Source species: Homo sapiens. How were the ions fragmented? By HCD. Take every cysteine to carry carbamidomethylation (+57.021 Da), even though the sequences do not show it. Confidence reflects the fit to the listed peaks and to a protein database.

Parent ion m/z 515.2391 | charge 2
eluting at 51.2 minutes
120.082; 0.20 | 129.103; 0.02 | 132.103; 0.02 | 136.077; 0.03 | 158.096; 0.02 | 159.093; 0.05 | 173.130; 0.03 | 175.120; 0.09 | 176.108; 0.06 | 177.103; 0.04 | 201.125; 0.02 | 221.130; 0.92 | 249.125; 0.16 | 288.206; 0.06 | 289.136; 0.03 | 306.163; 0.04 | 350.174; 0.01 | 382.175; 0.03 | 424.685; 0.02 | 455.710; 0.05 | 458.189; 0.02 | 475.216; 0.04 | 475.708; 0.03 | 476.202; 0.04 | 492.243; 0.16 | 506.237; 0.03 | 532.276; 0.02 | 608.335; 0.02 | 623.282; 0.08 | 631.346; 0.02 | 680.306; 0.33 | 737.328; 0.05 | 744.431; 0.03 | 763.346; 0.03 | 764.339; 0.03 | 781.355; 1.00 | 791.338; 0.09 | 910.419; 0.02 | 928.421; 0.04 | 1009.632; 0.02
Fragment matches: immonium F 120.082; y1-NH3+ 158.096; immonium W 159.093; y1+ 175.120; a2+ 221.130; b2+ 249.125; y2-NH3+ 289.136; y2+ 306.163; b3+ 350.174; y6-H2O++ 382.175; y7-H2O++ 455.710; y3-NH3+ 475.216; int TGMW 476.202; y3+ 492.243; parent-H2O++ 506.237; y4+ 623.282; y5+ 680.306; y6-H2O+ 763.346; y6+ 781.355; y7-H2O+ 910.419; y7+ 928.421
Top hit: TFTGMWMR
Confidence: 99%
Modified residues: none | Calculated mass: 1028.4572 Da | Mass error: +6.3 ppm | Cleavages seen: 7 of 7 | Precursor neutral mass: 1028.464 Da